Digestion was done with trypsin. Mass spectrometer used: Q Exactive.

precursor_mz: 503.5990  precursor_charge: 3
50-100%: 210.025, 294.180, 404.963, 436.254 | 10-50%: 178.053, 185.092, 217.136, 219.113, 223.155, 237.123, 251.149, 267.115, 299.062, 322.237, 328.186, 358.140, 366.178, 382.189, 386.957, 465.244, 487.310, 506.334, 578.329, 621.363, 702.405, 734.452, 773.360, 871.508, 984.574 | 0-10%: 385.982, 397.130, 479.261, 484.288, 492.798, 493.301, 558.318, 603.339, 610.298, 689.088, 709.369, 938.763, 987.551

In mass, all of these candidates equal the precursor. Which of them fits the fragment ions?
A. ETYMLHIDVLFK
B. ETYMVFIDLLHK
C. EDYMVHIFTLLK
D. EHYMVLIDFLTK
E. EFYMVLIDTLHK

Option A: ETYMLHIDVLFK. Matching b and y ions: 9 for A, 3 for B, 0 for C, 1 for D and 0 for E.

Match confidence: 99%
Fragment assignments:
- y2, 294.180
- int. IDV, 328.186
- int. HID, 366.178
- int. MLH, 382.189
- y7^2, 436.254
- int. HIDV, 465.244
- int. LHID, 479.261
- y8-NH3^2, 484.288
- y8^2, 492.798
- y8^2+i, 493.301
- y4, 506.334
- y9^2, 558.318
- y5-H2O, 603.339
- y5, 621.363
- y6, 734.452
- y7, 871.508
- y8, 984.574